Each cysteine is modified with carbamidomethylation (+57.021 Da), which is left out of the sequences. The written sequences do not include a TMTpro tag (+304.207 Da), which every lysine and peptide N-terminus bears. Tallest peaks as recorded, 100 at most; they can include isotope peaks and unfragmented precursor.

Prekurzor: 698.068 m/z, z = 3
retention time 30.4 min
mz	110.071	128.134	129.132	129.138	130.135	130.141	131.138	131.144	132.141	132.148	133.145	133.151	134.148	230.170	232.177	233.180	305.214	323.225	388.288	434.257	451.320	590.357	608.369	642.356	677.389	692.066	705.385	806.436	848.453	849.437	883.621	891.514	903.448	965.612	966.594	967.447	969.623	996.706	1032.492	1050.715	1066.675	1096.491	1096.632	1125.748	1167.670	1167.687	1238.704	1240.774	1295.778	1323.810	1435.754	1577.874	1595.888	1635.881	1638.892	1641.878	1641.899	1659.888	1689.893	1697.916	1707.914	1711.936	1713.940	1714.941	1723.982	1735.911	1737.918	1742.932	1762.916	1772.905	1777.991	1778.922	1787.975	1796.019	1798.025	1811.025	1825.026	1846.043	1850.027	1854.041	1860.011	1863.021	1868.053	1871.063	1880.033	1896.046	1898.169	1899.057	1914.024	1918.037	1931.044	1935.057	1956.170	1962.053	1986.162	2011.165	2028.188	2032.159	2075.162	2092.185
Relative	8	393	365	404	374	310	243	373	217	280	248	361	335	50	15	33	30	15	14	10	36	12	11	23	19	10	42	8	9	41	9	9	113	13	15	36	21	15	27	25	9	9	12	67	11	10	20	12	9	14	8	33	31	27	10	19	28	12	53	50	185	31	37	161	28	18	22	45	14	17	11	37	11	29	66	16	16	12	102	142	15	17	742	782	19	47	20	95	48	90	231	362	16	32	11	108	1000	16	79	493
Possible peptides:
- ERDM[+15.9949]DELKK	good
Mods: oxidation on M4 | Formula: C71[13C]21H157N17[15N]6O28S | Calculated mass: 2091.1816 Da | Intensity explained: 48% | Bond coverage: 8 of 8 | Order not shown by the fragments: none
Labelled peaks:
ion	m/z
parent+	2092.19
reporter	129.14
reporter	128.13
reporter	130.14
reporter	131.14
reporter	129.13
reporter	133.15
reporter	134.15
reporter	130.14
reporter	132.15
reporter	133.15
reporter	131.14
reporter	132.14
b5-CH4SO+	903.45
y4+	1125.75
b3+	705.39
y1+	451.32
b5+	967.45
b8-CH4SO+	1577.87
tag ion	305.21
y8-NH3+	1641.90
b6-CH4SO+	1032.49
a3+	677.39
b8+	1641.88
y3+	996.71
y6-CH4SO+	1323.81
y5+	1240.77
b2+	590.36
b1+	434.26
parent-H2O+++	692.07
b6+	1096.49
y2+	883.62

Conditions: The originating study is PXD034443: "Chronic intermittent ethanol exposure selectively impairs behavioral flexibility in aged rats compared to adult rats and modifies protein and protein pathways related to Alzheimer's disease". The analysed material came from Rattus norvegicus. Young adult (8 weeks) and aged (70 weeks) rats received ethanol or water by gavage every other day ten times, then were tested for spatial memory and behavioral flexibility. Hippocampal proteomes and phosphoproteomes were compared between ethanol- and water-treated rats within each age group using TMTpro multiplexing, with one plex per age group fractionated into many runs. Cleaved with trypsin. Spectra from Q Exactive HF.